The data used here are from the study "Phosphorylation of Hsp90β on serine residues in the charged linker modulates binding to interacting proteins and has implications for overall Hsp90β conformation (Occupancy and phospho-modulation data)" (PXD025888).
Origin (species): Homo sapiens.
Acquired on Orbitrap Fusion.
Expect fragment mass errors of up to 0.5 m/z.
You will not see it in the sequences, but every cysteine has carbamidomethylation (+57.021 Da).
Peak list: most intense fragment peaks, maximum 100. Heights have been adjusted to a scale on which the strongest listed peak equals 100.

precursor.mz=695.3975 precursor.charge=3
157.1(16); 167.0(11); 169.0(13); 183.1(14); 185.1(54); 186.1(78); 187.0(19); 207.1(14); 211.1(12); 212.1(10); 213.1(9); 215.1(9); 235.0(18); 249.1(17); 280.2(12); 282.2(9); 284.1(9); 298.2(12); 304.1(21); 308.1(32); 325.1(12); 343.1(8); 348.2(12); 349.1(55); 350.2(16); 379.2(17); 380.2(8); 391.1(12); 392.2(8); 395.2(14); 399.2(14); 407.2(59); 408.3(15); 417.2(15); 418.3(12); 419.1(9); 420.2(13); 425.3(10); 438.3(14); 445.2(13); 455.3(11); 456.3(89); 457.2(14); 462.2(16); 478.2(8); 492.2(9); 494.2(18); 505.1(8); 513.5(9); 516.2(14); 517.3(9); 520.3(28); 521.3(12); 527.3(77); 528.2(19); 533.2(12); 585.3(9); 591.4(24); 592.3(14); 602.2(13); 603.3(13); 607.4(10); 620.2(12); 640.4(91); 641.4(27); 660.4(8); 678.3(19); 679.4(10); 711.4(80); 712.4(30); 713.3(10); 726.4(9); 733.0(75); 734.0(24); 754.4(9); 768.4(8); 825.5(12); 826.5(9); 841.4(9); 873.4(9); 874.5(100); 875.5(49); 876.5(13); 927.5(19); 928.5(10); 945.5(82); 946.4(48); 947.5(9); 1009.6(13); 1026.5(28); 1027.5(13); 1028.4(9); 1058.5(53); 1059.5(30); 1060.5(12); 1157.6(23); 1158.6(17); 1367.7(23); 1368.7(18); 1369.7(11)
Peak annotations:
b2-17 169.0
y1 185.1
b2 186.1
y2 298.2
b3 349.1
b3+i 350.2
y3 399.2
b4-17 445.2
y4 456.3
y4+i 457.2
b4 462.2
b5-17 516.2
y5 527.3
y5+i 528.2
b5 533.2
b6-18 602.2
b6-17 603.3
y6 640.4
y6+i 641.4
y7 711.4
y7+i 712.4
y14^2 733.0
y8 874.5
y8+i 875.5
b9 927.5
y9 945.5
y9+i 946.4
b10 1026.5
b10+i 1027.5
y10 1058.5
y10+i 1059.5
y11 1157.6
y11+i 1158.6
y13 1367.7
y13+i 1368.7
Potential peptides: {"ANYLASPPLVIAYAIAGTIR(+10.01)": 0.99}
Formula: C91[13C]6H156N20[15N]4O26
Calculated monoisotopic mass: 2083.1705 Da
Mass error: +0.1 ppm
Intensity explained: 60%
Bond coverage: 17 of 19
Organism: Homo sapiens
Neutral mass: 2083.171 Da